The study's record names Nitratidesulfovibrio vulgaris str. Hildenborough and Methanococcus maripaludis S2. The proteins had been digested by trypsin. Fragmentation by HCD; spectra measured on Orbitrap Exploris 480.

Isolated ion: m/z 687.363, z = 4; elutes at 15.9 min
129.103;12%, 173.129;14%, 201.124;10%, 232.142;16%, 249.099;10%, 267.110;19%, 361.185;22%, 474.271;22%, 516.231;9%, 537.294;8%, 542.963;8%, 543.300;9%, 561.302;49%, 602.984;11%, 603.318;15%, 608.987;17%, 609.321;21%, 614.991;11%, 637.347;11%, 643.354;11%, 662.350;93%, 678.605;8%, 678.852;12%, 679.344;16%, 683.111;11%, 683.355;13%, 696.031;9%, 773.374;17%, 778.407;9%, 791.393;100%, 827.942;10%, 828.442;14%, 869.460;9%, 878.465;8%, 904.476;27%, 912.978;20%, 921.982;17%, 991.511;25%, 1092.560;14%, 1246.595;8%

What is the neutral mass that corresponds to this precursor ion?
2745.423 Da, found by subtracting 1.00728 from the m/z and multiplying the difference by 4.

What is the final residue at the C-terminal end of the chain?
That is arginine (R).

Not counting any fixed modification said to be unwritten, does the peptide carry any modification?
Negative.

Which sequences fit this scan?
EHNKKPIHAGEKGEVTSIETSLEGR
Est. probability: 0.99

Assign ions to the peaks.
* 232.142 = y2
* 361.185 = y3
* 474.271 = y4
* 561.302 = y5
* 662.350 = y6
* 791.393 = y7
* 904.476 = y8
* 991.511 = y9
* 1092.560 = y10
* 267.110 = b2
* 637.347 = b5
* 778.407 = b14(2+)
* 827.942 = b15(2+)
* 878.465 = b16(2+)
* 921.982 = b17(2+)
* 614.991 = b17(3+)
* 249.099 = b2-H2O
* 869.460 = b16-H2O(2+)
* 912.978 = b17-H2O(2+)
* 683.111 = prec-NH3(4+)
* 173.129 = internal-VT-CO
* 201.124 = internal-VT
* 828.442 = b15(2+) 13C

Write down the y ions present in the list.
y2, y3, y4, y5, y6, y7, y8, y9 and y10.

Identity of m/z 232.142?
At m/z 232.142 the ion is y2, which denotes the last 2 residues (GR), charge 1+.

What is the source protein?
Biotin attachment protein (DVU_2224, Q729X3, Nitratidesulfovibrio vulgaris), residues 61 to 85.